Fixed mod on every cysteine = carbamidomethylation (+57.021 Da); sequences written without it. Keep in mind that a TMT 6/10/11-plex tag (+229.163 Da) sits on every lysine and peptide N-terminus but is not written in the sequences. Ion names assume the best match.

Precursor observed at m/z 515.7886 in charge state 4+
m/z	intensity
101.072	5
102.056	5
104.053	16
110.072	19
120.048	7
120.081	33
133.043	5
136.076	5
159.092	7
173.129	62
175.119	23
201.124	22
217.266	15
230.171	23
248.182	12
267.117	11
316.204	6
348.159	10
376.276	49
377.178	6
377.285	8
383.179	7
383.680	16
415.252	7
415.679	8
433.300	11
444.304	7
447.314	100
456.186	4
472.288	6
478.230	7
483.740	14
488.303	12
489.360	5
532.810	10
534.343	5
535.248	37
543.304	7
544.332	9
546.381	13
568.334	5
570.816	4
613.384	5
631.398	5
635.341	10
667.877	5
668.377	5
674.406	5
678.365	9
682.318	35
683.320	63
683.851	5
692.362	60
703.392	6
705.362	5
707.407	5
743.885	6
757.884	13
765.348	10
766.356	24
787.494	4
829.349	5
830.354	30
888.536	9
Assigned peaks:
imm. E 102.06
imm. M 104.05
imm. H 110.07
imm. F 120.08
tag ion 230.17
y1 376.28
y2 447.31
b3-H2O 543.30
y3 546.38
b8++ 570.82
b9++ 635.34
b4 674.41
b10-NH3++ 683.85
b10++ 692.36
b11++ 757.88
b5 787.49
b6 888.54
Best match: FPSLLTHN[+0.9840]ENMVAK
Reliability: fairly confident, 90%
PTMs: deamidation on N8 | Chemical formula: C87[13C]8H152N20[15N]2O26S | Share of listed intensity explained: 39% | Bonds covered: 9 of 13 | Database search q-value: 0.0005 | Precursor neutral mass: 2059.125 Da

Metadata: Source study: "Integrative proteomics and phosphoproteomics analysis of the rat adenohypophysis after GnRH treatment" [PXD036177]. The biological source of the sample is Rattus norvegicus. Sample details: material: adenohypophysis; multiplexed conditions: negative control and GnRH (gonadorelin) treated. The peptides result from digestion with trypsin. MS2 spectra: HCD, acquired on Q Exactive HF.